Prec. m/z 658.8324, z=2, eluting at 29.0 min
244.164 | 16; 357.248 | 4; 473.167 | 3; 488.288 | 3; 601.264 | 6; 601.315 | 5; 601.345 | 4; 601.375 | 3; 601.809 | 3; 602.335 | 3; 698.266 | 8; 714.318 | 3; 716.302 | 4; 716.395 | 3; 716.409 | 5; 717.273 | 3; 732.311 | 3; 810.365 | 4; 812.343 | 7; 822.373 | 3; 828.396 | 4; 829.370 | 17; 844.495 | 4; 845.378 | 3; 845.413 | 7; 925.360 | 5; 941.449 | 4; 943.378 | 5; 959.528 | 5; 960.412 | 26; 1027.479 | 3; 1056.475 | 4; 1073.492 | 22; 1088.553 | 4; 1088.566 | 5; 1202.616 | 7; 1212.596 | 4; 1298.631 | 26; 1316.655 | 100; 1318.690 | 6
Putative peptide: NNEDKDIMIPK
Estimated confidence: 99%
Mods: none
Theoretical neutral mass: 1315.6442 Da
Mass error: +4.6 ppm
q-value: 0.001
Order not shown by the fragments: P10-K11
Peak labels: 244.16 = y2; 357.25 = y3; 473.17 = b4; 488.29 = y4; 601.26 = b5; 601.38 = y5; 601.81 = y10++; 698.27 = b6-H2O; 716.40 = y6; 812.34 = b7-NH3; 829.37 = b7; 844.50 = y7; 943.38 = b8-NH3; 959.53 = y8; 960.41 = b8; 1056.48 = b9-NH3; 1073.49 = b9; 1088.57 = y9; 1202.62 = y10; 1316.66 = prec

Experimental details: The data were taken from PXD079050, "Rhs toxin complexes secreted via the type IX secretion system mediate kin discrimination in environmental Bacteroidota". The sample derives from Chryseobacterium nematophagum. Digestion: trypsin. The mass spectrometer was timsTOF HT.